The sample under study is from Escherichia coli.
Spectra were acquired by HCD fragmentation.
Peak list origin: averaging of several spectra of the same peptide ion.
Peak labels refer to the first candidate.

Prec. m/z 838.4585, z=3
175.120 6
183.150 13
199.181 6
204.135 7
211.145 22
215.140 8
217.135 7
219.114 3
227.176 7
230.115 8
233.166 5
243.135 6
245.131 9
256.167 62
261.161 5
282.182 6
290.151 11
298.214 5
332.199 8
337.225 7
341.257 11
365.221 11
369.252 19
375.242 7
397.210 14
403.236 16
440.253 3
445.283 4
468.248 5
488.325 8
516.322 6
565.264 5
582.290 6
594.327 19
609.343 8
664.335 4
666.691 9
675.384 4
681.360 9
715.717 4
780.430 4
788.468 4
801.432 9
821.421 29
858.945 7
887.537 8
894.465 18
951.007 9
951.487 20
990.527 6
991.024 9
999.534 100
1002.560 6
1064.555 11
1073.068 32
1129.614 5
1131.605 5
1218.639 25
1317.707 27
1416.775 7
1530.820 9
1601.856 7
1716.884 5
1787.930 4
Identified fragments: 204.14 -> y2+; 675.38 -> y6+; 788.47 -> y7+; 887.54 -> y8+; 1002.56 -> y9+; 1131.61 -> y10+; 1218.64 -> y11+; 1317.71 -> y12+; 1416.78 -> y13+; 1530.82 -> y14+; 1601.86 -> y15+; 801.43 -> y15++; 1716.88 -> y16+; 858.95 -> y16++; 1787.93 -> y17+; 894.47 -> y17++; 951.01 -> y18++; 999.53 -> y19++; 1073.07 -> y20++; 1129.61 -> y21++; 256.17 -> b3+; 369.25 -> b4+; 516.32 -> b5+; 990.53 -> y19-H2O++; 991.02 -> y19-NH3++; 1064.56 -> y20-NH3++; 341.26 -> a4+; 488.33 -> a5+; 183.15 -> int. PL-CO; 199.18 -> int. LL-CO; 211.15 -> int. PL; 217.14 -> int. FP-CO; 227.18 -> int. LL; 233.17 -> int. LF-CO; 245.13 -> int. FP; 261.16 -> int. LF; 282.18 -> int. PLA; 298.21 -> int. ALL; 397.21 -> int. PLAD; 445.28 -> int. ALLF; 468.25 -> int. PLADA; 582.29 -> int. PLADAN
Proposed sequence: AALLFPLADANVVSEDVLRESVGK
How sure: almost certain
PTMs: none
Elemental formula: C112H185N29O36
Monoisotopic mass: 2512.3537 Da
From protein: GTP pyrophosphokinase (relA, P0AG20)
Protein's organism: Escherichia coli
Order not shown by the fragments: A1-L3, R19-V22, G23-K24